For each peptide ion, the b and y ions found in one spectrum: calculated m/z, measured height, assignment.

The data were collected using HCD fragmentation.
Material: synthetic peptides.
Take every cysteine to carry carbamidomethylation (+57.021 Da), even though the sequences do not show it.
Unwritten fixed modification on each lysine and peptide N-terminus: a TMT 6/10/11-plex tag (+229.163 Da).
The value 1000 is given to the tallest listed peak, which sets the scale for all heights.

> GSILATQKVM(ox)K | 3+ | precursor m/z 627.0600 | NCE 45
487.31 / 1000 (b3)
600.39 / 926 (b4)
374.22 / 852 (b2)
671.43 / 691 (b5)
376.28 / 407 (y1)
629.40 / 370 (b8^2+)
772.48 / 358 (b6)
900.54 / 296 (b7)
287.19 / 247 (b1)
678.93 / 86 (b9^2+)
1505.95 / 49 (y9)
523.31 / 37 (y2)
622.38 / 37 (y3)

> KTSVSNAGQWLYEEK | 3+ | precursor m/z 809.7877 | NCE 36
666.39 / 1000 (b9^2+)
797.42 / 840 (y4)
910.51 / 430 (y5)
634.36 / 420 (y3)
602.36 / 360 (b8^2+)
538.33 / 320 (b6^2+)
505.32 / 300 (y2)
376.28 / 270 (y1)
759.43 / 260 (b10^2+)
573.85 / 240 (b7^2+)
1096.59 / 210 (y6)
1331.77 / 170 (b9)
1203.71 / 130 (b8)
815.97 / 120 (b11^2+)
1075.65 / 100 (b6)
481.31 / 90 (b5^2+)
388.26 / 70 (b3^2+)
437.79 / 70 (b4^2+)
874.58 / 70 (b4)
1146.69 / 70 (b7)
1281.67 / 70 (y8)
587.43 / 60 (b1)
961.61 / 50 (b5)
775.51 / 40 (b3)
294.22 / 20 (b1^2+)
344.74 / 20 (b2^2+)
688.48 / 20 (b2)
897.50 / 20 (b12^2+)
962.02 / 20 (b13^2+)
1224.65 / 20 (y7)
1517.85 / 20 (b10)
1352.70 / 10 (y9)
1553.78 / 10 (y11)

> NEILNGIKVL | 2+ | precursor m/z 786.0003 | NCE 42
473.26 / 1000 (b2)
586.34 / 540 (b3)
344.21 / 360 (b1)
588.43 / 360 (y3)
870.49 / 340 (b6)
699.42 / 280 (b4)
670.92 / 220 (b8^2+)
813.47 / 160 (b5)
983.57 / 150 (b7)
872.58 / 140 (y6)
985.66 / 130 (y7)
758.53 / 120 (y5)
231.17 / 80 (y2)
720.45 / 50 (b9^2+)
1098.74 / 40 (y8)
132.10 / 30 (y1)

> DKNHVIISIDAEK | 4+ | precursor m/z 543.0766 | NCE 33
526.82 / 1000 (b5^2+)
477.28 / 765 (b4^2+)
583.36 / 559 (b6^2+)
376.28 / 544 (y1)
691.38 / 544 (y4)
351.55 / 471 (b5^3+)
505.32 / 397 (y2)
576.36 / 368 (y3)
389.24 / 338 (b6^3+)
531.98 / 206 (b10^3+)
683.42 / 206 (b8^2+)
318.52 / 191 (b4^3+)
455.95 / 162 (b8^3+)
639.90 / 162 (b7^2+)
426.94 / 147 (b7^3+)
797.47 / 132 (b10^2+)
891.50 / 88 (y6)
804.47 / 59 (y5)
408.75 / 44 (b3^2+)
1004.58 / 29 (y7)
345.20 / 15 (b1)

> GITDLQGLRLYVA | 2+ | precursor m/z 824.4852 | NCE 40
616.35 / 1000 (b4)
287.19 / 620 (b1)
1032.62 / 590 (y9)
914.51 / 360 (b7)
729.43 / 340 (b5)
857.49 / 300 (b6)
400.28 / 260 (b2)
592.35 / 170 (b9^2+)
730.43 / 150 (b11^2+)
1027.60 / 130 (b8)
791.48 / 110 (y7)
501.32 / 100 (b3)
189.12 / 80 (y2)
648.90 / 60 (b10^2+)
919.54 / 60 (y8)
1248.69 / 60 (y11)
779.96 / 40 (b12^2+)

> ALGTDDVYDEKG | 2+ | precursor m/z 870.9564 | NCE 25
562.34 / 1000 (y3)
833.44 / 660 (b11^2+)
802.41 / 600 (b6)
1179.57 / 580 (b9)
687.39 / 560 (b5)
939.50 / 450 (y6)
1054.53 / 440 (y7)
301.21 / 340 (b1)
414.29 / 340 (b2)
433.30 / 320 (y2)
840.43 / 280 (y5)
1327.62 / 220 (y10)
901.48 / 190 (b7)
1440.71 / 190 (y11)
677.37 / 170 (y4)
1308.62 / 150 (b10)
471.31 / 140 (b3)
572.36 / 120 (b4)
1064.55 / 100 (b8)
1169.55 / 90 (y8)
720.86 / 80 (y11^2+)
1270.60 / 60 (y9)

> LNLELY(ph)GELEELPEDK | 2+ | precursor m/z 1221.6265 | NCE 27
717.40 / 1000 (y4)
376.28 / 800 (y1)
1725.85 / 370 (b12)
699.42 / 310 (b4)
830.48 / 260 (y5)
812.51 / 200 (b5)
570.38 / 190 (b3)
343.25 / 180 (b1)
1612.77 / 180 (b11)
959.52 / 160 (y6)
457.30 / 150 (b2)
1055.54 / 140 (b6)
1387.72 / 140 (y10)
491.30 / 130 (y2)
1201.65 / 120 (y8)
1483.73 / 120 (b10)
1088.57 / 100 (y7)
1241.60 / 100 (b8)
1354.69 / 80 (b9)
1630.75 / 70 (y11)
1743.83 / 50 (y12)
620.35 / 30 (y3)
1330.69 / 30 (y9)

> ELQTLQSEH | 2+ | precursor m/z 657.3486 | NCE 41
156.08 / 1000 (y1)
701.40 / 600 (b4)
600.36 / 510 (b3)
472.30 / 300 (b2)
359.21 / 280 (b1)
814.49 / 230 (b5)
942.55 / 150 (b6)
372.15 / 60 (y3)
285.12 / 40 (y2)
1029.58 / 40 (b7)

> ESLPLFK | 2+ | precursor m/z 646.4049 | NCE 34
733.48 / 1000 (y4)
559.33 / 730 (b3)
446.24 / 400 (b2)
359.21 / 280 (b1)
376.28 / 250 (y1)
523.34 / 220 (y2)
933.60 / 190 (y6)
769.47 / 110 (b5)
846.57 / 100 (y5)
916.53 / 100 (b6)
636.43 / 60 (y3)
656.38 / 50 (b4)
367.24 / 20 (y4^2+)

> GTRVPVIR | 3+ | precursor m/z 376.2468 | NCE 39
175.12 / 1000 (y1)
484.32 / 750 (y4)
272.67 / 510 (b3^2+)
387.27 / 250 (y3)
288.20 / 200 (y2)
388.24 / 180 (b2)
583.39 / 160 (y5)
287.19 / 140 (b1)
322.21 / 120 (b4^2+)
242.67 / 90 (y4^2+)
370.73 / 90 (b5^2+)
420.27 / 60 (b6^2+)
420.77 / 40 (y7^2+)
544.34 / 20 (b3)
740.46 / 20 (b5)

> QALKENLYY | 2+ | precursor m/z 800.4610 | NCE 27
709.92 / 1000 (b8^2+)
628.39 / 840 (b7^2+)
571.85 / 460 (b6^2+)
514.83 / 190 (b5^2+)
358.23 / 160 (b1)
1242.69 / 130 (y8)
429.27 / 90 (b2)
1058.57 / 90 (y6)
450.31 / 80 (b4^2+)
542.35 / 80 (b3)
1171.66 / 70 (y7)
345.14 / 30 (y2)
1028.65 / 30 (b5)
1142.69 / 30 (b6)
899.61 / 20 (b4)
1255.78 / 20 (b7)

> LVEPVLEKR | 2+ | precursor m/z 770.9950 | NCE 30
571.37 / 1000 (b3)
970.62 / 1000 (y6)
343.25 / 750 (b1)
532.38 / 750 (y2)
1198.74 / 750 (y8)
442.32 / 500 (b2)
1009.61 / 500 (b7)
1099.67 / 500 (y7)
175.12 / 250 (y1)
485.82 / 250 (y6^2+)

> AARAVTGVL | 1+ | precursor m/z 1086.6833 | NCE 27
955.59 / 1000 (b8)
528.35 / 700 (b3)
698.45 / 280 (b5)
856.52 / 240 (b7)
599.38 / 150 (b4)